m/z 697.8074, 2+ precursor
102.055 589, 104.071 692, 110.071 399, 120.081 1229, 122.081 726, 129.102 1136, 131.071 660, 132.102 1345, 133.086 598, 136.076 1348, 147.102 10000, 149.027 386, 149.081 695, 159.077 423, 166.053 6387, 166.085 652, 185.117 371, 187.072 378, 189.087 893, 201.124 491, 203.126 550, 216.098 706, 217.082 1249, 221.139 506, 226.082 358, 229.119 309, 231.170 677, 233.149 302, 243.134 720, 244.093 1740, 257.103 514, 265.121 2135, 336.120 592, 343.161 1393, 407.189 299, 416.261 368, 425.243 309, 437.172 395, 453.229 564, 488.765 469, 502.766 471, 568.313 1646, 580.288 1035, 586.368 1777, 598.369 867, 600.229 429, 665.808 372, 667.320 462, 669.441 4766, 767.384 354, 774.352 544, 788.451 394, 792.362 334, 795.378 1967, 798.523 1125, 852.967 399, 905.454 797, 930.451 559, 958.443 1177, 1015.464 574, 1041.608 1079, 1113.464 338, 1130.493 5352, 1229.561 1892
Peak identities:
ion	m/z
y1	166.053
y2	265.121
y4	437.172
y5	600.229
b4	580.288
b5	667.320
b6	795.378
b7	958.443
b8	1015.464
b9	1130.493
b10	1229.561
y2-CH4SO	201.124
b9-NH3	1113.464
a6	767.384
a7	930.451
precursor-CH4SO++	665.808
int(YGD)	336.120
imm(E)	102.055
imm(F)	120.081
imm(Y)	136.076
Call: REFFSQYGDVM[+15.9949], probability 99%
Molecular formula: C62H87N15O20S | Monoisotopic mass: 1393.5973 Da | Precursor mass error: +2.1 ppm | Bond coverage: 7 of 10 | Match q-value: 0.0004 | Species: Homo sapiens | Stretches of unproven order: R1-F4

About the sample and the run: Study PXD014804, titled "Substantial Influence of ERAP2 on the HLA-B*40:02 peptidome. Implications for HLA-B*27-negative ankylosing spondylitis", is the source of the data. The sample under study is from Homo sapiens. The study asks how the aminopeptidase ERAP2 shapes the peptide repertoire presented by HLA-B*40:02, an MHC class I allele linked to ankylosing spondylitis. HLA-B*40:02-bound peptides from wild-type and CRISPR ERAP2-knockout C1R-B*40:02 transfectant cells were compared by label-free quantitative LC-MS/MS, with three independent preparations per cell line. Sample conditions: strain: HMy2.C1R transfected with HLA-B*40:02; material: B lymphoblastoid cells; extract: HLA class I-bound peptides (W6/32 immunoaffinity, acid elution). Digestion enzyme: none used. Data were collected with HCD fragmentation on Q Exactive.